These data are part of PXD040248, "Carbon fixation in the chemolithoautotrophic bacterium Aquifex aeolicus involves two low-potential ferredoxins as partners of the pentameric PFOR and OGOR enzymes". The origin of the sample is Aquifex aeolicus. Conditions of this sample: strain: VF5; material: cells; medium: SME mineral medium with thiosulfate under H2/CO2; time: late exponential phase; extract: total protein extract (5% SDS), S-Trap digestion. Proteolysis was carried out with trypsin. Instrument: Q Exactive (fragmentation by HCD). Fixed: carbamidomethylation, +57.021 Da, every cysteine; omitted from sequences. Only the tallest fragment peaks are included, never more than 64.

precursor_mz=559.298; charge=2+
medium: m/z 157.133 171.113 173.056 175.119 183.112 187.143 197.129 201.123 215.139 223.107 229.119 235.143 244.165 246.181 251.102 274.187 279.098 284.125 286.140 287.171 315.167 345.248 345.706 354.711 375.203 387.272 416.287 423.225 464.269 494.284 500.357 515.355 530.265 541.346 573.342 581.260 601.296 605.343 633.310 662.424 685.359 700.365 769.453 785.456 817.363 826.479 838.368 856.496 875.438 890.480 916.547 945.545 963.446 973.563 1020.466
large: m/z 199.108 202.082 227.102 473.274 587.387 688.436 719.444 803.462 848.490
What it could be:
* GDPEGFVAVVK | confident, 99%
PTMs: none
Calculated monoisotopic mass: 1116.5815 Da
Intensity explained: 32%
Species: Aquifex aeolicus
Neutral mass: 1116.581 Da
Order not fixed by the main ion series: G1-D2, V10-K11
Marked peaks:
y9^2+: 473.27
y7: 719.44
y8: 848.49
y2: 246.18
internal-PEGFVA: 601.30
y9: 945.55
b2: 173.06
y3: 345.25
y9-H2O^2+: 464.27
y5: 515.36
internal-GFVA: 375.20
y4: 416.29
internal-PEG: 284.13
y6: 662.42
internal-PEGFV: 530.27